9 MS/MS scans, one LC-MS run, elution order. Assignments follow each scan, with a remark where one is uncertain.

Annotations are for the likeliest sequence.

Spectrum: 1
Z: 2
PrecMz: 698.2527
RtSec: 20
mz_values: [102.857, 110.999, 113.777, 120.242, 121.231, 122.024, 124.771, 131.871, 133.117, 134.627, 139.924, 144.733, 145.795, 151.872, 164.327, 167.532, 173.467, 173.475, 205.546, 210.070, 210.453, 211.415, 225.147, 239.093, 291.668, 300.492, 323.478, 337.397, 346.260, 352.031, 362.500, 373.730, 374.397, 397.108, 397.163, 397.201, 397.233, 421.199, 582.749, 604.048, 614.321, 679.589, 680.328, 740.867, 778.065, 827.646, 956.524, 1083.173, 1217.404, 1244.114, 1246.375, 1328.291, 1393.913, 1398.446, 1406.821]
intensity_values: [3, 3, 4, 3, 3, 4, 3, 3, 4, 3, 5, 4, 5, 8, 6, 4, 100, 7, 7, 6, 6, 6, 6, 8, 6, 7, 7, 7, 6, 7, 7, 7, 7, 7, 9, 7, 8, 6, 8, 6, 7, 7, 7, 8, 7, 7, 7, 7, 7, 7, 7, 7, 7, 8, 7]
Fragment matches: none
Match: unassigned
Precursor neutral mass: 1394.491 Da

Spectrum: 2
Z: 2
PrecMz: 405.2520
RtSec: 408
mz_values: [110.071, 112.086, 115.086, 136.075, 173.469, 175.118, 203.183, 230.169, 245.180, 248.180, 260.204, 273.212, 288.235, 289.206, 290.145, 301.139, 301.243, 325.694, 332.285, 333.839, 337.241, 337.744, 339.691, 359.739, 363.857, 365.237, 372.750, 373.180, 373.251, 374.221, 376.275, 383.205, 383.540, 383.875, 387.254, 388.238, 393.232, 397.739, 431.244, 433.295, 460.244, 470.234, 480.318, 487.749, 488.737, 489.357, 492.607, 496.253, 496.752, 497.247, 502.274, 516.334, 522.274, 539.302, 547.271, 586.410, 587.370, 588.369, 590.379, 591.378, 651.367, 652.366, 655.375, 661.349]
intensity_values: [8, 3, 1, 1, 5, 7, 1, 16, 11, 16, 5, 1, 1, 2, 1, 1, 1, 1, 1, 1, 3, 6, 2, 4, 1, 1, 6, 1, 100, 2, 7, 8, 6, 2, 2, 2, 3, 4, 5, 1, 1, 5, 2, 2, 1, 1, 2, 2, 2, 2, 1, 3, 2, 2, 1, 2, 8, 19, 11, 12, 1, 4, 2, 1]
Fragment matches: none
Match: no reliable match
Precursor neutral mass: 808.489 Da

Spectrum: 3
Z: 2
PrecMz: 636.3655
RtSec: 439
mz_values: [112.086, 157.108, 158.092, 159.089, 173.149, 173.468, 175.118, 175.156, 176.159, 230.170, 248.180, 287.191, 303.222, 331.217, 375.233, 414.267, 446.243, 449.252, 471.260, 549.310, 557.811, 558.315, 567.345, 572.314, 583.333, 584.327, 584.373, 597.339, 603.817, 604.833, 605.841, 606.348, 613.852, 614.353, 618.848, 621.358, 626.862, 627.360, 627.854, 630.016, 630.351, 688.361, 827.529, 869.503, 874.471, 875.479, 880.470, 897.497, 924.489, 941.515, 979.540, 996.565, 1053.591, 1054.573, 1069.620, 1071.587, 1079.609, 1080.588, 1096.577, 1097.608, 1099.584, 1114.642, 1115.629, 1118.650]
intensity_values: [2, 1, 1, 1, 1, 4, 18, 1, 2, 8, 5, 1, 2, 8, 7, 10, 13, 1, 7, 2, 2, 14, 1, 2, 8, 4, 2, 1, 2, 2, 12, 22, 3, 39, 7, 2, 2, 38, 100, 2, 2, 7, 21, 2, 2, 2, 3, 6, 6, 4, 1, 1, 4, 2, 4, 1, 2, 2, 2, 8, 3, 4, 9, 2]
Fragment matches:
- 112.09: Imm-R-NH3
- 157.11: y1-H2O
- 158.09: y1-NH3
- 175.12: y1
- 230.17: cleaved tag
- 303.22: a1
- 331.22: b1
- 375.23: y3
- 449.25: b6++
- 471.26: y8++
- 549.31: b8++
- 567.35: b3-NH3
- 584.37: b3
- 627.36: parent-H2O++
- 627.85: parent-NH3++
- 688.36: y6
- 869.50: a6
- 880.47: b6-NH3
- 897.50: b6
- 924.49: y8-NH3
- 941.52: y8
- 979.54: b7-NH3
- 996.57: b7
- 1069.62: a8
- 1079.61: b8-H2O
- 1080.59: b8-NH3
- 1097.61: b8
Match: [+229.1629]-TPRPSEVTR
How sure: toss-up
Precursor neutral mass: 1270.716 Da

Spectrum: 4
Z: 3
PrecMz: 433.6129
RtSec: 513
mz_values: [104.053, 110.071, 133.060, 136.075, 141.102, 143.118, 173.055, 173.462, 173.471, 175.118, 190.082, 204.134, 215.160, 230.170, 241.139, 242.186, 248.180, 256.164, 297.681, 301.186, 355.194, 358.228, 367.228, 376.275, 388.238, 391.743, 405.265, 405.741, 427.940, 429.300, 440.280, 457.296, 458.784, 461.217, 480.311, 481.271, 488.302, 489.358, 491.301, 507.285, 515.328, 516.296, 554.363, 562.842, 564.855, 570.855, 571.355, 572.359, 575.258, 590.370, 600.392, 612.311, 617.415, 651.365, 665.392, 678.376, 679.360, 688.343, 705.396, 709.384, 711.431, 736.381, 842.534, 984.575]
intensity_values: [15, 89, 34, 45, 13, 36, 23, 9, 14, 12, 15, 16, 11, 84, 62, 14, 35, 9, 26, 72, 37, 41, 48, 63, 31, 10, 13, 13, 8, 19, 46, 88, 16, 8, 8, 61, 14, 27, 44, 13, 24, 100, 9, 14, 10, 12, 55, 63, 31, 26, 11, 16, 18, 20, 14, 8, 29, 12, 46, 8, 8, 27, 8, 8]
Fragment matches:
- 110.07: Imm-H
- 230.17: cleaved tag
- 367.23: b1
- 376.28: y1
- 405.74: b5++
- 427.94: parent-NH3+++
- 480.31: b2
- 489.36: y2
Match: [+229.1629]-HLRSSIK[+229.1629]
How sure: toss-up
Precursor neutral mass: 1297.817 Da

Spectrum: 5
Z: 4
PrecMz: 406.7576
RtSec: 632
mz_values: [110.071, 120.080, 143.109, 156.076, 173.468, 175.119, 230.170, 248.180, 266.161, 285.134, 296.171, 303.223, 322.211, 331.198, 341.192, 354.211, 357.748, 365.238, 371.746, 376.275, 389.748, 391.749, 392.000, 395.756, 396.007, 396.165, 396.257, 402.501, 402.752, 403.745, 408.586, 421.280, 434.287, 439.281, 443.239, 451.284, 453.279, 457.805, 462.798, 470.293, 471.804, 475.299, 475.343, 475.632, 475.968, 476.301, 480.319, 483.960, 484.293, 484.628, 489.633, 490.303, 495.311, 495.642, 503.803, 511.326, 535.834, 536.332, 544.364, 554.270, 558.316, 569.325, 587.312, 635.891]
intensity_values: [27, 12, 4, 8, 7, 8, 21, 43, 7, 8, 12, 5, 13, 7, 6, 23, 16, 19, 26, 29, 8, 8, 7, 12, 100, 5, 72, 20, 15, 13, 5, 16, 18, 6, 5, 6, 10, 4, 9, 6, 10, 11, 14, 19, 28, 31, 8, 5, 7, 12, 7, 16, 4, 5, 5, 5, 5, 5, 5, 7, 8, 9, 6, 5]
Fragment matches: none
Match: unidentified
Precursor neutral mass: 1623.001 Da

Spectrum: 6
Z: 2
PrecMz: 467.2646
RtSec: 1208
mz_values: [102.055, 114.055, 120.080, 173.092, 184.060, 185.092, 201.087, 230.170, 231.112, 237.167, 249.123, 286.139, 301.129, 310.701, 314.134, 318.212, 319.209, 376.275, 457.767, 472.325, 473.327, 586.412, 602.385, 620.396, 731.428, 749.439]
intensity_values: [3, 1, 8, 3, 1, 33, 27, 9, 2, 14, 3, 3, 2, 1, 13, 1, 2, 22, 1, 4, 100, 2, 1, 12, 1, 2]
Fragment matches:
- 114.06: b1
- 185.09: b2
- 230.17: cleaved tag
- 376.28: y1
- 731.43: y5-H2O
- 749.44: y5
Match: [+42.0106]-AAASNTK[+229.1629]
How sure: long shot
Precursor neutral mass: 932.515 Da

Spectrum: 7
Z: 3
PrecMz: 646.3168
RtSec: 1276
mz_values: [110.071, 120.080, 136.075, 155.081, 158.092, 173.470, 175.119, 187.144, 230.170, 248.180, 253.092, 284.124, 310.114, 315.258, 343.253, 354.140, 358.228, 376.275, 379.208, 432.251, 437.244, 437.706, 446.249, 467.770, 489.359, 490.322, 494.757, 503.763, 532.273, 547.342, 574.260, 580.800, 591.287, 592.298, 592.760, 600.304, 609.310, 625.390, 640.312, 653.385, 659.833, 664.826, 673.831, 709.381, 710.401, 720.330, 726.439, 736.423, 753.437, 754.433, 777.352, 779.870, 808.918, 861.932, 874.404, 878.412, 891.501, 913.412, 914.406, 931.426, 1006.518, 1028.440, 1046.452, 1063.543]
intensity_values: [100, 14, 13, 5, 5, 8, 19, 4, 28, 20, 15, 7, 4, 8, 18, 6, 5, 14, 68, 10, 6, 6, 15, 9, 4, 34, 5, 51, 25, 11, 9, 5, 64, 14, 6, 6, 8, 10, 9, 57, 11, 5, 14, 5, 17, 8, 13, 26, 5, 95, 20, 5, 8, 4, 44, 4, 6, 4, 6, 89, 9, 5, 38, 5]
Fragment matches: none
Match: not identified
Precursor neutral mass: 1935.929 Da

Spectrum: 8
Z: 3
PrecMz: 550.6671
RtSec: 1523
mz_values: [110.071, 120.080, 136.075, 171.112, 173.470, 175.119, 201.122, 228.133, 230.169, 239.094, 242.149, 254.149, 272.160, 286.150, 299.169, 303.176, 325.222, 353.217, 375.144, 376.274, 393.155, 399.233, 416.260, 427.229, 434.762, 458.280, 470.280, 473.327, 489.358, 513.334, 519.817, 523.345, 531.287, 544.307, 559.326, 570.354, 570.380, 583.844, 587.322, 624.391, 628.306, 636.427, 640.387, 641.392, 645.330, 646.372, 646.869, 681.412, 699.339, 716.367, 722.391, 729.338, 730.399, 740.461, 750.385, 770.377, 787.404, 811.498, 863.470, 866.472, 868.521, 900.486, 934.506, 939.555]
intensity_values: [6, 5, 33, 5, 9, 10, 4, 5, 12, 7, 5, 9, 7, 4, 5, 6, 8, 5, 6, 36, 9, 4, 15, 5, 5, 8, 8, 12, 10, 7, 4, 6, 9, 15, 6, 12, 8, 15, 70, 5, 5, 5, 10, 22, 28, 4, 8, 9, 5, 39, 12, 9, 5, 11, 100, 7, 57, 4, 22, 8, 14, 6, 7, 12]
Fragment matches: none
Match: unknown
Precursor neutral mass: 1648.979 Da
Some peaks fit a peptide that may have been co-isolated: [+229.1629]-DLEYLAANDLQR (3+, m/z 550.63): y1 175.12, y2 303.18, y3 416.26, b2 458.28, y4 531.29, b3 587.32, y5 645.33, y6 716.37, b4 750.39, y7 787.40, b5 863.47, y8 900.49, b6 934.51

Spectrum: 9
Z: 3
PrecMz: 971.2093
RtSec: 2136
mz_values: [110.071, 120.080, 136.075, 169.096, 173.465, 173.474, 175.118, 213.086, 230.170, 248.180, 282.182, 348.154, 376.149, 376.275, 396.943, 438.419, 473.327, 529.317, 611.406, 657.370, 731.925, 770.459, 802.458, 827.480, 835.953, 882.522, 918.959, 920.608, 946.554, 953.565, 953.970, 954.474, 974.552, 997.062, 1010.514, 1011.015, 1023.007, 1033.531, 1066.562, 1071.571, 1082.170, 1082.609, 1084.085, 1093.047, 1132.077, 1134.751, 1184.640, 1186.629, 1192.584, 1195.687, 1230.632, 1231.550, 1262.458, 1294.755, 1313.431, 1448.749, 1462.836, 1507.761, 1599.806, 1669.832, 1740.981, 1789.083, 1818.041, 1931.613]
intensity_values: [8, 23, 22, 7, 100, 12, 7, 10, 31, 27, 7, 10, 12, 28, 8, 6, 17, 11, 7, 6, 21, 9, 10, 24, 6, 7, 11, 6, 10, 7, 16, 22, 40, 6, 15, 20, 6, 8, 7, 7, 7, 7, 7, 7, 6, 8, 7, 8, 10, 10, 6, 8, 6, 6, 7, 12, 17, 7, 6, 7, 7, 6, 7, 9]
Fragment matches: none
Match: none found
Precursor neutral mass: 2910.606 Da

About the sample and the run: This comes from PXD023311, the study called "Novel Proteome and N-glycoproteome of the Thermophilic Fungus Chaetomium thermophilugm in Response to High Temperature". The sample was obtained from Thermochaetoides thermophila. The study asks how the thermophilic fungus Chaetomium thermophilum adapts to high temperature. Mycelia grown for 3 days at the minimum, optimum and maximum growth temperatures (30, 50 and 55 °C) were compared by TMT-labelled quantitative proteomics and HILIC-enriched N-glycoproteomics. Sample conditions: strain: CGMCC 3.17990; material: mycelium; medium: CCM medium; time: 3 days growth; temperature: 30, 50 and 55 °C mixed in one TMT set; fraction: 8. Digestion protease: trypsin. Fragmentation: HCD; instrument: Q Exactive Plus.